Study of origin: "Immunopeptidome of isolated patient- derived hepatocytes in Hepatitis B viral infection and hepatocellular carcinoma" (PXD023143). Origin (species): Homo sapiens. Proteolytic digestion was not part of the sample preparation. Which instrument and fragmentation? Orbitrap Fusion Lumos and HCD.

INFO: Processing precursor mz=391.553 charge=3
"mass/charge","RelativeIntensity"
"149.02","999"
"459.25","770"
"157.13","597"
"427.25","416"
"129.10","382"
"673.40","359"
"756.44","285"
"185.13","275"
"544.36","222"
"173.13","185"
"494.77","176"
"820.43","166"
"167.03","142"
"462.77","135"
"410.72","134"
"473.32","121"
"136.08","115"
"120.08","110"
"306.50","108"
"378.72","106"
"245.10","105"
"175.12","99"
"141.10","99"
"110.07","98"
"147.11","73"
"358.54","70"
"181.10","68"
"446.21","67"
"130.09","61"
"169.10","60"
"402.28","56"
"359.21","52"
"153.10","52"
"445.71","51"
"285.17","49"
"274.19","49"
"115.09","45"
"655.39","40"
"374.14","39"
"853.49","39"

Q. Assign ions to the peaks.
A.
175.12	y1 +R
274.19	y2 +V
402.28	y3 +K
473.32	y4 +A
544.36	y5 +A
673.40	y6 +E
820.43	y7 +M(ox)
410.72	y7++
459.25	y8++ +P
306.50	y8+++
494.77	y9++ +A
185.13	b2 +AL
655.39	y6-H2O
756.44	y7-CH4SO
378.72	y7-CH4SO++
853.49	y8-CH4SO
427.25	y8-CH4SO++
462.77	y9-CH4SO++
157.13	a2
141.10	int(AP-CO)
169.10	int(AP)
245.10	int(PM(ox))
374.14	int(PM(ox)E)

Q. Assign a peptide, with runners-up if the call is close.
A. {"ALAPM(ox)EAAKVR": 0.99}